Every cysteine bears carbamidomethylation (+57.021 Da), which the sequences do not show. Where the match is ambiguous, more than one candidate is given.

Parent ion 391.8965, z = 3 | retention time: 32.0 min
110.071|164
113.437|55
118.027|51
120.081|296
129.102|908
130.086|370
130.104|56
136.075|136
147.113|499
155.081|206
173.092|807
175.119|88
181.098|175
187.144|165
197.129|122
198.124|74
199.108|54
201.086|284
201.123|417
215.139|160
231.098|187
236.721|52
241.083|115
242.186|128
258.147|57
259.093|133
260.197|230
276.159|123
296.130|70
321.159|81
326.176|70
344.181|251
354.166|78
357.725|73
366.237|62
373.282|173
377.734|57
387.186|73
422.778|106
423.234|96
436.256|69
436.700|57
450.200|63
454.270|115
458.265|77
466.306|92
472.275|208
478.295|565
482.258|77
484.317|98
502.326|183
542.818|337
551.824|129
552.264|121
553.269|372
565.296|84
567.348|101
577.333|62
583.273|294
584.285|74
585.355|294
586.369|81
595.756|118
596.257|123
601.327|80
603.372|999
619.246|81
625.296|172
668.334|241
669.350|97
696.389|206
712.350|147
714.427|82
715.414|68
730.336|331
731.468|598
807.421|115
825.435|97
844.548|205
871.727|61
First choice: AEELKTELLK
P(correct): 0.99
Modified residues: none; Calculated monoisotopic mass: 1172.6653 Da; Precursor mass error: +2.1 ppm; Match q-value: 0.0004; Protein: STAM-binding protein (Stambp, Q8R424); Protein positions: 103-112; Organism: Rattus norvegicus; Precursor neutral mass: 1172.668 Da; Order taken from the database: none
Ions assigned: y1-H2O 129.102; y1-NH3 130.086; y1-H2O isotope 130.104; y1 147.113; a2 173.092; y3²⁺ 187.144; b2 201.086; int(TE) 231.098; int(EE-H2O) 241.083; y2-H2O 242.186; int(EE) 259.093; y2 260.197; int(TEL) 344.181; y6-NH3²⁺ 357.725; y6²⁺ 366.237; y3 373.282; y7²⁺ 422.778; int(ELKT) 472.275; y8-H2O²⁺ 478.295; y4-H2O 484.317; y4 502.326; y9-H2O²⁺ 542.818; y9²⁺ 551.824; y5-H2O 585.355; y5 603.372; y6 731.468; y7 844.548

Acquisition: Origin (species): Rattus norvegicus. Proteins were proteolysed with trypsin. Precursors were fragmented using HCD; instrument: Orbitrap Exploris 480.